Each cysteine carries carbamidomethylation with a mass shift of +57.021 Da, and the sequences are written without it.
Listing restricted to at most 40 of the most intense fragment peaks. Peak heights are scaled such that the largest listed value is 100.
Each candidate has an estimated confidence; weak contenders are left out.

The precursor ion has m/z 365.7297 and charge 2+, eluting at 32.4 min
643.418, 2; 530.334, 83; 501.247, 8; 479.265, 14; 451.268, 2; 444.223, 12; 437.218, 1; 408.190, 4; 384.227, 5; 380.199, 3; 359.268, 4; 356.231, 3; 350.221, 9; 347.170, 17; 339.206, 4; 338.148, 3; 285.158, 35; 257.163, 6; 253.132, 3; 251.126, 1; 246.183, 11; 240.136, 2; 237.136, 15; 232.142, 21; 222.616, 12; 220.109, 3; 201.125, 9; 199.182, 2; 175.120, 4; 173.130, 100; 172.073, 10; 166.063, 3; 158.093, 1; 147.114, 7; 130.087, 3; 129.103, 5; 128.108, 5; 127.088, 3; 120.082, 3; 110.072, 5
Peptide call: SIGNLVK
Probability: 95%
Other possibilities: -
Modified residues: none; Chemical formula: C32H59N9O10; Matched intensity: 62%; Cleavages seen: 5 of 6
Fragment assignments: y1+ (147.114), y2+ (246.183), y3+ (359.268), y5+ (530.334), y6+ (643.418), b2+ (201.125), y1-H2O+ (129.103), y1-NH3+ (130.087), b3-H2O+ (240.136), a2+ (173.130), internal GN (172.073), internal IGN (285.158), internal GNLV (384.227)

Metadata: Sampled organism(s): Homo sapiens. Digestion of the proteins employed trypsin. Frag. method: HCD.